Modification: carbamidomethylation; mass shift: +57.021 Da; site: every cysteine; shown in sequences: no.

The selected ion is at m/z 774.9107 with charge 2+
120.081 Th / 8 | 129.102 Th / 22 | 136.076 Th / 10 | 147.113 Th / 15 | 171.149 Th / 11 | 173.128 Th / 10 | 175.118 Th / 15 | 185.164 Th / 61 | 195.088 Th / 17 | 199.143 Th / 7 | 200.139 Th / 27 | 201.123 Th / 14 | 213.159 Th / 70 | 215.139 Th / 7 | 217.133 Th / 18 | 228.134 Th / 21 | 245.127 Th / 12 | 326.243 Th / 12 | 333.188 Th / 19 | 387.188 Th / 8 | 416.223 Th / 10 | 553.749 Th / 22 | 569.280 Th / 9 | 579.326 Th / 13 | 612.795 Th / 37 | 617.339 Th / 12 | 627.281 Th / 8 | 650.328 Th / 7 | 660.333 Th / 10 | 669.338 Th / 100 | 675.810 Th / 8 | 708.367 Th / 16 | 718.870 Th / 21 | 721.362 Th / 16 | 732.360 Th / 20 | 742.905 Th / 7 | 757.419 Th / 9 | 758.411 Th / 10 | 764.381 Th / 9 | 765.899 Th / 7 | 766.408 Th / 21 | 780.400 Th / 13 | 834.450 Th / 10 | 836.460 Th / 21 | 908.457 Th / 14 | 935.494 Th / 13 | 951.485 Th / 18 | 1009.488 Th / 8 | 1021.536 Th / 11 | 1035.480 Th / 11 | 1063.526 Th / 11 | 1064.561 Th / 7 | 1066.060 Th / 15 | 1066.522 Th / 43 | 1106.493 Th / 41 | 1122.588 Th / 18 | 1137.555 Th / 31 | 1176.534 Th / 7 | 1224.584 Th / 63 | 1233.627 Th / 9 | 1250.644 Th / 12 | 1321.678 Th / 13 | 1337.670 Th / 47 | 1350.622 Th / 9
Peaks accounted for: 175.12: y1 +R, 617.34: y6, 780.40: y7 +Y, 908.46: y8 +Q, 1021.54: y9 +L, 1122.59: y10 +T, 1250.64: y11 +Q, 1321.68: y12 +A, 228.13: b2 +NI, 1233.63: y11-NH3, 200.14: a2, 765.90: prec-H2O++, 136.08: immonium Y
Peptide matches:
1. NIAQTLQYGLSGQR - secure
Calculated mass: 1547.8056 Da
Error: +0.8 ppm
Intensity explained: 15%
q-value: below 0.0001
Order taken from the database: N1-I2, G9-Q13
Looks chimeric with: LVLSADDKEFVGTR [z=2] - 213.16: b2, 326.24: b3, 333.19: y3, 579.33: y5, 708.37: y6, 836.46: y7, 951.49: y8, 1137.56: y10, 1224.58: y11, 1337.67: y12

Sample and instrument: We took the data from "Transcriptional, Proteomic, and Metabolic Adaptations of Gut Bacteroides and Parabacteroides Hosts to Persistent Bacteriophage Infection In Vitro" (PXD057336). The proteins underwent trypsin digestion. Run on Orbitrap Exploris 480, fragmented with HCD.